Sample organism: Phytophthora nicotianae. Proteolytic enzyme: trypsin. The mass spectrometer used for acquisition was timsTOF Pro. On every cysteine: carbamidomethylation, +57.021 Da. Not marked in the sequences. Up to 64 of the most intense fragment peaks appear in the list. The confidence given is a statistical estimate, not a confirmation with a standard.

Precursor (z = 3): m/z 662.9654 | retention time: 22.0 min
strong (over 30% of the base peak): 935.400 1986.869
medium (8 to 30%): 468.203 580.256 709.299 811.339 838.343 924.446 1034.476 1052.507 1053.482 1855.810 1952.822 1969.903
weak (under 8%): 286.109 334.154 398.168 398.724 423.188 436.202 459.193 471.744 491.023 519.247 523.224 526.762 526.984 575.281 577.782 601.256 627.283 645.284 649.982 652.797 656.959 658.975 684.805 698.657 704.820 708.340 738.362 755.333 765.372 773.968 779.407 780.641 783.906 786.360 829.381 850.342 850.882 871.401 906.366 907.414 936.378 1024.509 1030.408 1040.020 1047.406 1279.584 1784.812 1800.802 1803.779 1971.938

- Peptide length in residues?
  Residue count: 16.

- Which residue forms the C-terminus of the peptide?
  R, that is, arginine.

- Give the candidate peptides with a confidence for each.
  WTEWHALQPEEGM[+15.9949]SNR
Estimated probability: 0.98
Not ruled out: -

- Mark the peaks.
  y8-CH4SO++ 436.202
y8-H2O++ 459.193
y8++ 468.203
b8++ 526.762
b9++ 575.281
y5+ 580.256
prec-H2O+++ 656.959
y6+ 709.299
y7+ 838.343
y8-CH4SO+ 871.401
b7+ 924.446
y8+ 935.400
a8+ 1024.509
b8+ 1052.507
y15+ 1800.802

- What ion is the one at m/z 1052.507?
  It is b8+ at m/z 1052.507: the first 8 residues (WTEWHALQ), charge 1+.

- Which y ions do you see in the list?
  y5, y6, y7, y8 and y15.

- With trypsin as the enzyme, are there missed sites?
  Count: 0.

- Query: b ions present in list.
  b7, b8 and b9.